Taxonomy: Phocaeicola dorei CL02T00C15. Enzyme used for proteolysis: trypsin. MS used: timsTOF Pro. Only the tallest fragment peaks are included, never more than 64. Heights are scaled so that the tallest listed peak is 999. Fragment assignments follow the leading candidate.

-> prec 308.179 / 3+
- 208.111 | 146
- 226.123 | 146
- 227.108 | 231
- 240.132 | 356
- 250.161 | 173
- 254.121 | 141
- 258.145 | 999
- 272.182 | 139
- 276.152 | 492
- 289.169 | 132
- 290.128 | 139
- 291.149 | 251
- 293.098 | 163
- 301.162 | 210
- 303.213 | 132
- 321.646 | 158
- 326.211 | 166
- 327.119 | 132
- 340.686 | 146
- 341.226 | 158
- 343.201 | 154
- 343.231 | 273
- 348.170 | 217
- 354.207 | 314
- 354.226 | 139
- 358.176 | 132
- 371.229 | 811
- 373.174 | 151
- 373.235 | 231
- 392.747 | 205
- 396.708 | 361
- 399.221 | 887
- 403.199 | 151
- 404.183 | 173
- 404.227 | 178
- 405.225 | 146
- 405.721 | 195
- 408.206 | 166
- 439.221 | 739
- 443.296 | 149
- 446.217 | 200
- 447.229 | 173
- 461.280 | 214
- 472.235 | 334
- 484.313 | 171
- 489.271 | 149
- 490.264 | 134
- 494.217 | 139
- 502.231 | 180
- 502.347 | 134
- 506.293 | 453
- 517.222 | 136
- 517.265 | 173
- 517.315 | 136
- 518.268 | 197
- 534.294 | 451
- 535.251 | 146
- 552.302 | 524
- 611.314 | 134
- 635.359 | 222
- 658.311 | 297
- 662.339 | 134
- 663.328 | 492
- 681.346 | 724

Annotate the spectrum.
y2 +EK at 276.152, y3 +Y at 439.221, y4 +L at 552.302, y5 +E at 681.346, y6++ +K at 405.225, b3 +IKE at 371.229, b4 +L at 484.313, y2-H2O at 258.145, y4-H2O at 534.294, y5-H2O at 663.328, y6-NH3++ at 396.708, a3 at 343.231

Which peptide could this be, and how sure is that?
IKELYEK
Conf.: 0.95
Alternative assignments: none close

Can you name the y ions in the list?
y2, y3, y4, y5 and y6.

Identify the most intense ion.
m/z 258.145 is due to y2-H2O, that is, the last 2 residues (EK), charge 1+ after loss of water.

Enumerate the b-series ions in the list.
b3 and b4.